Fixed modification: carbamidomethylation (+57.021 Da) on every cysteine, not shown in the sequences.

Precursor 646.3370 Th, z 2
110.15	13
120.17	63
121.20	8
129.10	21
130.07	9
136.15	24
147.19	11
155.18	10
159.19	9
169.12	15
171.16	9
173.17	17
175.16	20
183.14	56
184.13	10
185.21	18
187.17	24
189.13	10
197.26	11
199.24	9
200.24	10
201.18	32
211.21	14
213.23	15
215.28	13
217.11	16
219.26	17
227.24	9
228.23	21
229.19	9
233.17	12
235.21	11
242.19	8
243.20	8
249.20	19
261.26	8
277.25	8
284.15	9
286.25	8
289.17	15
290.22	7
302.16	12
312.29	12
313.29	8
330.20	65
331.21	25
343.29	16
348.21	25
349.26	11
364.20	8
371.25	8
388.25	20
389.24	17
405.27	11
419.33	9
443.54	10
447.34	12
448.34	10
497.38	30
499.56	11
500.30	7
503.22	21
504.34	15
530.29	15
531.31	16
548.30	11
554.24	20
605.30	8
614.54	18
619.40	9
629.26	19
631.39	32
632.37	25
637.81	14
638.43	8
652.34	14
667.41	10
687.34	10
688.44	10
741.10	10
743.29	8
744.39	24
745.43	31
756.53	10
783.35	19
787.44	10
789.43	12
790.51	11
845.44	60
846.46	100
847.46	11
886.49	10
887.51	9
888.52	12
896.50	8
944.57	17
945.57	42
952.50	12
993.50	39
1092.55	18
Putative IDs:
1. (+42.01)-ASFVTLQDVGGR 85%
PTMs: acetylation on the N-terminus; Monoisotopic mass: 1290.6568 Da; Mass error: +2.0 ppm; Share of listed intensity explained: 31%; Observed mass: 1290.659 Da; Residues the ladder does not order: A1-S2
Marked peaks:
y1	175.16
y3	289.17
y4	388.25
y5	503.22
y6	631.39
y7	744.39
y8	845.44
y9	944.57
b2	201.18
b3	348.21
b4	447.34
b5	548.30
b7	789.43
y4-NH3	371.25
b2-H2O	183.14
b3-H2O	330.20
b5-H2O	530.29
b8-H2O	886.49
a2	173.17
imm(F)	120.17

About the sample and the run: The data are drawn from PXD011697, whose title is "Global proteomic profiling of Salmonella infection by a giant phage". The material is from Salmonella phage SPN3US. Recorded for this sample: material: cells; medium: M9CA medium with glucose. Digestion of the proteins employed trypsin. The mass spectrometer used for acquisition was Orbitrap Fusion Lumos. Expect fragment mass errors of up to 0.5 m/z.